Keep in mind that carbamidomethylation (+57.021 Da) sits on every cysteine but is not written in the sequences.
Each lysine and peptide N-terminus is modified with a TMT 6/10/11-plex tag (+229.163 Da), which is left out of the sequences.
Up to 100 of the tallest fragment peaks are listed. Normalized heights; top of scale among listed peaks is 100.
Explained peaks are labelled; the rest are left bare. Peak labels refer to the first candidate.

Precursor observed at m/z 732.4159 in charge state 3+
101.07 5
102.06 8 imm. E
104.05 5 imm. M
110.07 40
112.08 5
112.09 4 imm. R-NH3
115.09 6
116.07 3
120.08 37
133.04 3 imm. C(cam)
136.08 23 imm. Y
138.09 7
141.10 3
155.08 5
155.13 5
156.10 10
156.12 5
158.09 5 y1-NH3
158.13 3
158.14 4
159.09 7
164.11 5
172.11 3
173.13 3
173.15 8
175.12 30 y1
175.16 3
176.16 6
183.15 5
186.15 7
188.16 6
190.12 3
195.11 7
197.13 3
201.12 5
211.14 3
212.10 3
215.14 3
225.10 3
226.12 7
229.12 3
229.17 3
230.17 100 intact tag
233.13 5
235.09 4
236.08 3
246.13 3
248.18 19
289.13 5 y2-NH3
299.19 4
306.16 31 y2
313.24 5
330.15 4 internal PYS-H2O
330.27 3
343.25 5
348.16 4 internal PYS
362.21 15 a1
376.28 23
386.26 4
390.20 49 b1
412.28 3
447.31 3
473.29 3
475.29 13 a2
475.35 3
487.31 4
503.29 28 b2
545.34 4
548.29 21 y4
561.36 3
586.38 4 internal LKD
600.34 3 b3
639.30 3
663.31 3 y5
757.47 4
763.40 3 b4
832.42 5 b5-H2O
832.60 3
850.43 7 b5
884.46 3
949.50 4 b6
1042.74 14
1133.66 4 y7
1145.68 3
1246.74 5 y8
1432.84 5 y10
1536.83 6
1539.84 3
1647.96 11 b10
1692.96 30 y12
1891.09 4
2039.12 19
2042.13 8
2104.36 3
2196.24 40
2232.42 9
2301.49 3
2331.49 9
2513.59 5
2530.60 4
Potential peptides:
1. CIPYSVLLKDLEMR (very high, 99%)
Modifications: only the fixed ones; Chemical formula: C93[13C]8H169N21[15N]2O26S2; Calculated mass: 2194.2260 Da; Share of listed intensity explained: 48%; Backbone bonds with an ion: 11 of 13; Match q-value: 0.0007; Source protein: COP9 signalosome complex subunit 7b (COPS7B, Q9H9Q2); Residues: 110-123; Taxon: Homo sapiens; Order not fixed by the main ion series: L8-K9, L11-E12

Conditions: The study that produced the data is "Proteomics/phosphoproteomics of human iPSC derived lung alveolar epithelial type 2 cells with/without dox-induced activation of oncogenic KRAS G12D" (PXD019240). Organism: Homo sapiens. Proteins were cut into peptides with trypsin. Instrument | Q Exactive HF-X. Multiply charged fragments may be listed at their singly charged m/z, since the data were charge-deconvoluted.